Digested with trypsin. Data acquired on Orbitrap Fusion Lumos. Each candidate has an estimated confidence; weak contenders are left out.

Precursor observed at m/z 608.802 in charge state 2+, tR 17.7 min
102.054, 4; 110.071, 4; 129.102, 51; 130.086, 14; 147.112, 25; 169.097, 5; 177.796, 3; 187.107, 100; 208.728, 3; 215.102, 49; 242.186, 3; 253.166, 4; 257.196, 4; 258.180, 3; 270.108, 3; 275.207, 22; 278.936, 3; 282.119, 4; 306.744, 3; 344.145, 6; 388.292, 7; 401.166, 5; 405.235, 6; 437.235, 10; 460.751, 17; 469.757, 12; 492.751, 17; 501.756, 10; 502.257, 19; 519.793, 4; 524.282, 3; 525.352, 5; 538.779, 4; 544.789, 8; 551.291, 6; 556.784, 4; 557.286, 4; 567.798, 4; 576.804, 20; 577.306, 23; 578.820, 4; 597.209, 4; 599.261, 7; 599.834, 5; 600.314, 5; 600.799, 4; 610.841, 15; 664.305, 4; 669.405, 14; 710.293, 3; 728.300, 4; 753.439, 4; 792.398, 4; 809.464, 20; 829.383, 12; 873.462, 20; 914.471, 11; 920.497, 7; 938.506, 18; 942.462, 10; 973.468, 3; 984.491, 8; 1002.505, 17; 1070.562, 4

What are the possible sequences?
1. DVEGM[Oxidation]GSHIKK (0.99)

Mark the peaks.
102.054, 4 imm. E; 110.071, 4 imm. H; 129.102, 51 y1-H2O+; 130.086, 14 y1-NH3+; 147.112, 25 y1+; 169.097, 5 ?; 177.796, 3 ?; 187.107, 100 a2+; 208.728, 3 ?; 215.102, 49 b2+; 242.186, 3 IK internal; 253.166, 4 ?; 257.196, 4 y2-H2O+; 258.180, 3 y2-NH3+; 270.108, 3 ?; 275.207, 22 y2+; 278.936, 3 ?; 282.119, 4 GSH internal; 306.744, 3 ?; 344.145, 6 b3+; 388.292, 7 y3+; 401.166, 5 b4+; 405.235, 6 y8-CH4SO++; 437.235, 10 y8++; 460.751, 17 ?; 469.757, 12 y9-CH4SO++; 492.751, 17 y9-H2O++; 501.756, 10 y9++; 502.257, 19 ?; 519.793, 4 ?; 524.282, 3 ?; 525.352, 5 y4+; 538.779, 4 ?; 544.789, 8 ?; 551.291, 6 y10++; 556.784, 4 ?; 557.286, 4 ?; 567.798, 4 ?; 576.804, 20 precursor-CH4SO++; 577.306, 23 precursor-CH4SO++ iso1; 578.820, 4 ?; 597.209, 4 ?; 599.261, 7 ?; 599.834, 5 ?; 600.314, 5 ?; 600.799, 4 ?; 610.841, 15 ?; 664.305, 4 ?; 669.405, 14 y6+; 710.293, 3 ?; 728.300, 4 ?; 753.439, 4 ?; 792.398, 4 ?; 809.464, 20 y8-CH4SO+; 829.383, 12 ?; 873.462, 20 y8+; 914.471, 11 ?; 920.497, 7 ?; 938.506, 18 y9-CH4SO+; 942.462, 10 ?; 973.468, 3 ?; 984.491, 8 y9-H2O+; 1002.505, 17 y9+; 1070.562, 4 ?

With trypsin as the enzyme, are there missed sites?
Yes, 1: after K10.